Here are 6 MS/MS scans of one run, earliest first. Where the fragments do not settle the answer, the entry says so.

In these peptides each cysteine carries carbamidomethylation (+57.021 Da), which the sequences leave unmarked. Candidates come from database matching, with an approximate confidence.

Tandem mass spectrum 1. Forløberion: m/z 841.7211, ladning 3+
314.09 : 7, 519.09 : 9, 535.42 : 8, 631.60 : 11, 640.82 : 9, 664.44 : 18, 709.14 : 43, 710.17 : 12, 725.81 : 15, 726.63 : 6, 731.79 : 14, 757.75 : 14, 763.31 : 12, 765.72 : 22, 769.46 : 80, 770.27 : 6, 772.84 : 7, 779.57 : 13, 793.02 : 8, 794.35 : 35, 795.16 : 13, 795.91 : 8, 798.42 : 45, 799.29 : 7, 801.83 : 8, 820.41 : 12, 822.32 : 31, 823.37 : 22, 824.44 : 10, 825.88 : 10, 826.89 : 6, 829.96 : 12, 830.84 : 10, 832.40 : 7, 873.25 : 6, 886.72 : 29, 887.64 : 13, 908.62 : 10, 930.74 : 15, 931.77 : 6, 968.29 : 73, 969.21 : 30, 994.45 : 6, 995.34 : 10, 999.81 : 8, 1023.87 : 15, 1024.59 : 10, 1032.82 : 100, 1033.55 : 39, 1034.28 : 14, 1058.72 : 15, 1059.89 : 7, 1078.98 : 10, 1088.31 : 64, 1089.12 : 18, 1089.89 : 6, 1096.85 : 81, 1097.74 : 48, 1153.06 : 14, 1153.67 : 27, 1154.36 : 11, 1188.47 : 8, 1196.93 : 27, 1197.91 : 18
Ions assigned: 535.42 (y4+) | 664.44 (y5+ +E) | 779.57 (y6+ +D) | 908.62 (y7+ +E) | 709.14 (y11++) | 765.72 (y12++ +I) | 822.32 (y13++ +L) | 886.72 (y14++ +E) | 968.29 (y15++ +Y) | 1032.82 (y16++ +E) | 1096.85 (y17++ +Q) | 1153.06 (y18++ +I) | 769.46 (y18+++) | 1196.93 (y19++ +S) | 798.42 (y19+++) | 994.45 (b8+) | 873.25 (b14++) | 930.74 (b15++ +D) | 995.34 (b16++ +E) | 314.09 (b3-H2O+)
Leading candidate: MSIQEYELIHQDKEDESCLR
Estimated confidence: 99%
Chemical formula: C105H167N29O39S2
Explained intensity: 50%
Source protein: Phosducin (Pdc, Q9QW08)
Residues whose order the peaks leave open: H10-K13, S17-R20

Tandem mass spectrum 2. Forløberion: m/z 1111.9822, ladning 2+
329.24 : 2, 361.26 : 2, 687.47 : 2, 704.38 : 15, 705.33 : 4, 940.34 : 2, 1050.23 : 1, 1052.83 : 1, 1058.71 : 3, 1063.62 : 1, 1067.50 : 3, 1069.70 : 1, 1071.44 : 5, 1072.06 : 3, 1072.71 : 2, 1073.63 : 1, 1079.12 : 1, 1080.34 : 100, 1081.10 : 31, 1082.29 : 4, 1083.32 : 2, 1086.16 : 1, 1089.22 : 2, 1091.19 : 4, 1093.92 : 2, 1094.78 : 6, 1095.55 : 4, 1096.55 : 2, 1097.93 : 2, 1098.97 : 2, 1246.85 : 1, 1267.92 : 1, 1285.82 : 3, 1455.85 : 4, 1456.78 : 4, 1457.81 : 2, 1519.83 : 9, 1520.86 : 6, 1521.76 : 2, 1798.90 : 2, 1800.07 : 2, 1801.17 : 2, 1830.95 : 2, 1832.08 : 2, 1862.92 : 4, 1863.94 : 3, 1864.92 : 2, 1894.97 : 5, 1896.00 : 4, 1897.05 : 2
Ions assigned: 361.26 (y3+ +SVR) | 1519.83 (y12+) | 1894.97 (y15+ +YPD) | 704.38 (b6+) | 1456.78 (b11+) | 1862.92 (b15+) | 687.47 (b6-NH3+) | 705.33 (b6+ isotope) | 1457.81 (b11+ isotope) | 1520.86 (y12+ isotope) | 1863.94 (b15+ isotope) | 1896.00 (y15+ isotope)
Leading candidate: RGDYPDYQQWM(ox)GFSDSVR
Estimated confidence: 60%
Lower-ranked matches: something unlisted (40%)

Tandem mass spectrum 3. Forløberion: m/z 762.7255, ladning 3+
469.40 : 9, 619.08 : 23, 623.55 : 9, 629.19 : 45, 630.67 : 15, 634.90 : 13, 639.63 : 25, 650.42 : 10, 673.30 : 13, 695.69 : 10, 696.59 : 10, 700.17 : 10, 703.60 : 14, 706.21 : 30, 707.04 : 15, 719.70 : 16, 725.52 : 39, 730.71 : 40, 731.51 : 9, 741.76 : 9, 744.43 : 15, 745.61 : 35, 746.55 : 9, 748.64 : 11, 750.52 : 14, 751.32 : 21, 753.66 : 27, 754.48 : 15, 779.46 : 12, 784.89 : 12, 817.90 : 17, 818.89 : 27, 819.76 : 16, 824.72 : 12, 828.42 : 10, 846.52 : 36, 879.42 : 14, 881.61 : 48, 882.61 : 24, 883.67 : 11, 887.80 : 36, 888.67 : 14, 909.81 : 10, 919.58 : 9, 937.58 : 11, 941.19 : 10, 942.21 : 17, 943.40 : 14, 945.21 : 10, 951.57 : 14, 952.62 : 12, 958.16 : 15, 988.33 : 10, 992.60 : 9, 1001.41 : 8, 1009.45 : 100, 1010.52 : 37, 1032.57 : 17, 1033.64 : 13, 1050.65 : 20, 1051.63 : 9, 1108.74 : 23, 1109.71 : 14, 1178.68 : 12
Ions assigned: 469.40 (y3+ +FFR) | 696.59 (y5+ +NL) | 824.72 (y6+ +Q) | 881.61 (y7+ +G) | 1108.74 (y9+ +VQ) | 619.08 (y10++ +K) | 887.80 (y15++) | 951.57 (y16++ +Q) | 706.21 (y18+++ +VD) | 650.42 (b6+) | 779.46 (b7+ +E) | 937.58 (b9+ +GT) | 1050.65 (b10+ +I) | 1178.68 (b11+ +K) | 639.63 (b12++ +V) | 703.60 (b13++ +Q) | 909.81 (b17++) | 919.58 (b9-H2O+) | 1009.45 (y8+ or y17++) | 882.61 (y7+ isotope) | 1051.63 (b10+ isotope) | 1109.71 (y9+ isotope)
Leading candidate: (ac)-AGVDQHEGTIKVQGQNLFFR
Estimated confidence: 99%
Chemical formula: C101H156N30O31
Explained intensity: 40%
Source protein: Putative protein-lysine deacylase ABHD14B (Abhd14b, E9QN99)
Residues whose order the peaks leave open: A1-G2, V3-D4, G8-T9, N16-L17, F18-R20

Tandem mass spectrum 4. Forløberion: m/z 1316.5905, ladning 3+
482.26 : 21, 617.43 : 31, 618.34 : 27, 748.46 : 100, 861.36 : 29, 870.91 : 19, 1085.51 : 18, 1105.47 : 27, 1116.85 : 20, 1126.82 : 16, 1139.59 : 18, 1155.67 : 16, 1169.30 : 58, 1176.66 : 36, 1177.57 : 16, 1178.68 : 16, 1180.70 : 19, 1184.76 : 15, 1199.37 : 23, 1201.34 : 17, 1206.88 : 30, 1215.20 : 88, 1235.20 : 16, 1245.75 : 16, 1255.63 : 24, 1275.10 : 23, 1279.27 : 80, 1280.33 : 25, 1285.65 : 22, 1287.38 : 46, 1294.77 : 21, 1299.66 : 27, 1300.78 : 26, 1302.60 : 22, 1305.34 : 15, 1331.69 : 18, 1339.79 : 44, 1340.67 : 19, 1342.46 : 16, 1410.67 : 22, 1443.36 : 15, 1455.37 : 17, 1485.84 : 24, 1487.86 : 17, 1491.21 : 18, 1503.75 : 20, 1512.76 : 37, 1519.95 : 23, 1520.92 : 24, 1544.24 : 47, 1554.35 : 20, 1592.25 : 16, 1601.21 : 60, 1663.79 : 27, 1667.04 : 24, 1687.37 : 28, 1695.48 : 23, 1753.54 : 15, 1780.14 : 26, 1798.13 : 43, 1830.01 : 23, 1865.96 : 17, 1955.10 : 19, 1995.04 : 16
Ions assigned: 617.43 (y5+) | 748.46 (y6+ +M) | 861.36 (y7+ +I) | 1176.66 (y10+ +DEA) | 1339.79 (y11+ +Y) | 1410.67 (y12+ +A) | 1798.13 (y15+ +NCL) | 1085.51 (y19++) | 1215.20 (y22++ +GSD) | 1512.76 (y27++) | 1753.54 (y31++) | 1169.30 (y31+++) | 1255.63 (y33+++ +EE) | 1279.27 (y34+++ +A) | 1180.70 (b10+) | 1519.95 (b13+ +EPL) | 1663.79 (b15+ +GS) | 1865.96 (b17+ +DS) | 1995.04 (b18+ +E) | 1305.34 (b24++) | 1544.24 (b28++) | 1601.21 (b29++ +I) | 1830.01 (b33++) | 1503.75 (y27-H2O++) | 1177.57 (y10+ isotope) | 1340.67 (y11+ isotope) | 1520.92 (b13+ isotope)
Leading candidate: (ac)-AAEEPQQQKQEPLGSDSEGVNCLAYDEAIMAQQDR
Estimated confidence: 90%
Chemical formula: C162H255N47O64S2
Explained intensity: 55%
Source protein: Ubiquitin thioesterase OTUB1 (Otub1, Q7TQI3)
Residues whose order the peaks leave open: P5-Q8, K9-Q10, E11-L13, G14-S15, G19-V20, N21-L23, D26-A28, A31-Q33, D34-R35

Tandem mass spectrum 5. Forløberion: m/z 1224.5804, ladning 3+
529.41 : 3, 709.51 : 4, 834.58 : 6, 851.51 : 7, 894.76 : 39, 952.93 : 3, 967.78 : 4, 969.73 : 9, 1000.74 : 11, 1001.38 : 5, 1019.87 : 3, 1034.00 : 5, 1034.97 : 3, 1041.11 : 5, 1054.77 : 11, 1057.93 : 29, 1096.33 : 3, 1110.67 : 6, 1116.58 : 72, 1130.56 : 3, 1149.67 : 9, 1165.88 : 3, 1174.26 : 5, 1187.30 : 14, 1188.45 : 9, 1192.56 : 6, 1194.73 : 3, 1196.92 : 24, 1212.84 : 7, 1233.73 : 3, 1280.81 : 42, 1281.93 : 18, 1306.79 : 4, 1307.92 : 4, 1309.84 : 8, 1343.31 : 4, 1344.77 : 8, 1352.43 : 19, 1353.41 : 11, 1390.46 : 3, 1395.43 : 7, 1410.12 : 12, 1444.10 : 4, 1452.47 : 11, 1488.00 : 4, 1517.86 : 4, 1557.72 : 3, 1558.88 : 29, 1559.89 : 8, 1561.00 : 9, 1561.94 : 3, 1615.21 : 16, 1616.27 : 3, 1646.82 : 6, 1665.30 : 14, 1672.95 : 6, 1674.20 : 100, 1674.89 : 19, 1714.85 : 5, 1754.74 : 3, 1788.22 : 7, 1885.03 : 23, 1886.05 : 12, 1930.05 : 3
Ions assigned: 967.78 (y9+) | 1054.77 (y10+ +S) | 1280.81 (y12+ +PE) | 894.76 (y16++) | 1000.74 (y18++ +PD) | 1057.93 (y19++ +N) | 1352.43 (y25++) | 1410.12 (y26++ +D) | 1561.00 (y29++ +SSK) | 1674.20 (y31++ +PE) | 1116.58 (y31+++) | 1149.67 (y32+++ +V) | 969.73 (b9+) | 1558.88 (b15+) | 1672.95 (b16+ +N) | 1196.92 (b22++) | 1309.84 (b24++ +PE) | 1615.21 (b30++) | 1343.31 (y25-H2O++) | 1187.30 (y22++ or y33+++) | 1885.03 (b18+ or y17-H2O+) | 1281.93 (y12+ isotope) | 1559.89 (b15+ isotope)
Leading candidate: (ac)-ALVPESSKDGSWSGDNPDSPWHPESPQLANPLSK
Estimated confidence: 90%
Chemical formula: C161H239N43O56
Explained intensity: 69%
Source protein: LBH domain containing 1 (Lbhd1, A0A087WPA0)
Residues whose order the peaks leave open: A1-L2, P4-E5, S6-K8, G10-D15, P17-D18, S19-H22, P23-E24, P26-N30, P31-K34

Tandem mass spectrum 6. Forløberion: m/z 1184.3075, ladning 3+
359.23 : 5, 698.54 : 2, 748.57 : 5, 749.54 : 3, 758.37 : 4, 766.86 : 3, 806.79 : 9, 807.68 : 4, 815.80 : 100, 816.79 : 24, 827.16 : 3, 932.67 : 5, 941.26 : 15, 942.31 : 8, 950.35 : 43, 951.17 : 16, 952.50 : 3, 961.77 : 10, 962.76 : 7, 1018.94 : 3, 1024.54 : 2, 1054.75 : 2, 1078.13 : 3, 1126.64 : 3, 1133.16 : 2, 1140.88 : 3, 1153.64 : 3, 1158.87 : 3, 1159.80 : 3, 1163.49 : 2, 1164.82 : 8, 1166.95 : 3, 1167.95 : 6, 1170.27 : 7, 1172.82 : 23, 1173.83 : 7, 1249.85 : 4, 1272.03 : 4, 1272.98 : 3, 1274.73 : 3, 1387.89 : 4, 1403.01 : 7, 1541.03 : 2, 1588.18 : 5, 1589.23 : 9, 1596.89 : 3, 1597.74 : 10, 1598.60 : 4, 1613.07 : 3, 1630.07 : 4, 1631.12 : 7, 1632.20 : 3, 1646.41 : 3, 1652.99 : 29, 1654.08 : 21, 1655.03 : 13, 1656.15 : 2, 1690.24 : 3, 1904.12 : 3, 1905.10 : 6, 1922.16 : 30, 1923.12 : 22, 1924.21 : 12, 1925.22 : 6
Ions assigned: 748.57 (y7+) | 1024.54 (y9+ +FE) | 1274.73 (y11+ +HL) | 1387.89 (y12+ +L) | 1652.99 (y14+ +HK) | 1922.16 (y17+ +GPD) | 961.77 (y17++) | 1596.89 (y28++) | 359.23 (b3+ +RSD) | 698.54 (b6+ +ILL) | 1054.75 (b9+ +SLR) | 1630.07 (b14+) | 815.80 (b14++) | 950.35 (b17++ +GPD) | 1613.07 (b14-NH3+) | 941.26 (b17-H2O++) | 749.54 (y7+ isotope) | 1654.08 (y14+ isotope) | 1923.12 (y17+ isotope)
Leading candidate: RSDILLSLRPLHIDGPDHKLHLFENPAFSGR
Estimated confidence: 90%
Chemical formula: C160H252N48O44
Explained intensity: 53%
Source protein: Beta-crystallin B3 (Crybb3, Q9JJU9)
Residues whose order the peaks leave open: R1-D3, S7-R9, P10-D14, G15-D17, H18-K19, H21-L22, F23-E24, N25-R31

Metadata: Biological source: Mus musculus. The study asks which retinal proteins change with elevated intraocular pressure in the magnetic microbead mouse model of glaucoma, with sex as a biological variable. Retinas from male and female ocular hypertensive and normotensive mice (n=4 per group) were analysed by label-free shotgun proteomics, with duplicate injections. Digestion enzyme: trypsin. Instrument: LTQ Orbitrap Velos. Fragment masses are of low resolution, good to about 0.5 m/z.